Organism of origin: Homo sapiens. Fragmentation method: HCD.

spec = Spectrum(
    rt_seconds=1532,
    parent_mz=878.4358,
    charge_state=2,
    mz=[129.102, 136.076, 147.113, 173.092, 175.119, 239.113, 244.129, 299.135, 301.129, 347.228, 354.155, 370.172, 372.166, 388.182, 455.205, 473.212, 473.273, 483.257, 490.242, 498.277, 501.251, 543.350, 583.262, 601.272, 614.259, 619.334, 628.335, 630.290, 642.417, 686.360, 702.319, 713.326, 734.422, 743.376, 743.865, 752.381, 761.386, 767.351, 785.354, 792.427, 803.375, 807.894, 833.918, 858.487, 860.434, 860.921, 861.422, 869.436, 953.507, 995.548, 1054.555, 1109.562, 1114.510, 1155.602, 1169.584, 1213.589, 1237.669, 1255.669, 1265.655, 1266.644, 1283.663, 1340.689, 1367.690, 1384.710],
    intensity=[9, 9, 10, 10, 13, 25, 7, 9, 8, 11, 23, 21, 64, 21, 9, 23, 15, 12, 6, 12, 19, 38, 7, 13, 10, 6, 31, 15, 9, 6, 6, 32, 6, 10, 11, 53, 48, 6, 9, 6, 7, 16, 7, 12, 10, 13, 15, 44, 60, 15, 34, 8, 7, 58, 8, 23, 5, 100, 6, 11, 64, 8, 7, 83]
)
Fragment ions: {"y11": 1384.710, "y10": 1283.663, "b3": 372.166, "y7": 953.507, "y9": 1155.602, "y12-H2O++": 752.381, "y12++": 761.386, "parent-H2O++": 869.436, "y8": 1054.555, "internal HT": 239.113, "b3-H2O": 354.155, "b4": 473.212, "y4": 630.290, "b5": 601.272, "y1": 175.119, "y10-NH3": 1266.644, "y5": 743.376, "b4-H2O": 455.205, "b7-H2O": 785.354, "Y immonium": 136.076, "b10-NH3": 1109.562, "internal YH": 301.129, "b7": 803.375, "y13-H2O++": 833.918, "y11-NH3": 1367.690, "b5-H2O": 583.262, "y10-H2O": 1265.655, "b6": 702.319}
Top hit: AYHTQTTPLIEYYR
How sure: 0.99
PTMs: none | Elemental formula: C81H118N20O24 | Theoretical neutral mass: 1754.8628 Da | Explained intensity: 57% | Bond coverage: 9 of 13 | Species: Homo sapiens | Measured neutral mass: 1754.857 Da | Residues the ladder does not order: A1-Y2, P8-L9, E11-Y13
Probably mixed in: TAASGIPYHSEVPVSLK/2 at m/z 878.47, with y1 147.113, b2 173.092, b3 244.129, y3 347.228, b5 388.182, y5 543.350, y6 642.417, y8 858.487, y9 995.548, b11 1114.510, b12 1213.589, y11 1255.669